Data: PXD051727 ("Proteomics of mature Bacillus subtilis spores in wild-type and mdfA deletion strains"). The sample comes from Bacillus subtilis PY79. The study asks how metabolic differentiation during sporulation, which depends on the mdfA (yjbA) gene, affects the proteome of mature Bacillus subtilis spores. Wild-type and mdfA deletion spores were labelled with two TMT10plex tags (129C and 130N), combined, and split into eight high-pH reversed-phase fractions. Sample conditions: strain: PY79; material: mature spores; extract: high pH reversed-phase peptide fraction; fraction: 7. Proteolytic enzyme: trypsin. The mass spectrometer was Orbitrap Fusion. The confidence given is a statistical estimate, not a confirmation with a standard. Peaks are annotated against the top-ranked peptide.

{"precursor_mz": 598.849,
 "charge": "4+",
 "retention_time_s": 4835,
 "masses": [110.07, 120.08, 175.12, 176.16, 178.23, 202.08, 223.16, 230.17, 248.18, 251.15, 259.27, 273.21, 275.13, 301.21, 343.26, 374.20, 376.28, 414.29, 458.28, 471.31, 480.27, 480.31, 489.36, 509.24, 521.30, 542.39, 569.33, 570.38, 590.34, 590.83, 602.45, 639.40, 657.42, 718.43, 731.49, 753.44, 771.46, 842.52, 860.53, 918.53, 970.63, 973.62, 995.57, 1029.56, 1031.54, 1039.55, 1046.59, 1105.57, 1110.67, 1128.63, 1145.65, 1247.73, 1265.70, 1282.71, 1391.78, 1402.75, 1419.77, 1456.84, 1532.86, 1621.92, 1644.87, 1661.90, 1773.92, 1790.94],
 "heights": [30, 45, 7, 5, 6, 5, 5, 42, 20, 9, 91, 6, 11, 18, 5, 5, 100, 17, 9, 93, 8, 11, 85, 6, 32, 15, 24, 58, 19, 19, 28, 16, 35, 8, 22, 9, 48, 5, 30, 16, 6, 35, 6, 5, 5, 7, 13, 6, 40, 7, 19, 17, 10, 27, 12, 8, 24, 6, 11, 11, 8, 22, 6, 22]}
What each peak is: 376.28 -> y1, 489.36 -> y2, 602.45 -> y3, 731.49 -> y4, 860.53 -> y5, 973.62 -> y6, 1110.67 -> y7, 1247.73 -> y8, 301.21 -> b1, 414.29 -> b2, 471.31 -> b3, 570.38 -> b4, 657.42 -> b5, 771.46 -> b6, 918.53 -> b7, 1046.59 -> b8, 1145.65 -> b9, 1282.71 -> b10, 1419.77 -> b11, 1532.86 -> b12, 1661.90 -> b13, 1790.94 -> b14, 842.52 -> y5-H2O, 1456.84 -> y10-H2O, 639.40 -> b5-H2O, 753.44 -> b6-H2O, 1029.56 -> b8-NH3, 1128.63 -> b9-NH3, 1265.70 -> b10-NH3, 1402.75 -> b11-NH3, 1644.87 -> b13-NH3, 1773.92 -> b14-NH3, 273.21 -> a1, 542.39 -> a4, 1391.78 -> a11, 202.08 -> internal SN, 223.16 -> internal HL-CO, 251.15 -> internal HL, 275.13 -> internal HH, 374.20 -> internal VHH, 509.24 -> internal HLEE, 110.07 -> imm. H, 120.08 -> imm. F, 230.17 -> cleaved tag
Candidates, best first:
  (tmt)-AIGVSNFQVHHLEELLK(tmt) (0.99)
PTMs: a TMT 6/10/11-plex tag on the N-terminus and a TMT 6/10/11-plex tag on K17 | Formula: C104[13C]8H180N26[15N]2O29 | Bonds covered: 16 of 16 | Species: Bacillus subtilis | Measured neutral mass: 2391.367 Da | Order taken from the database: none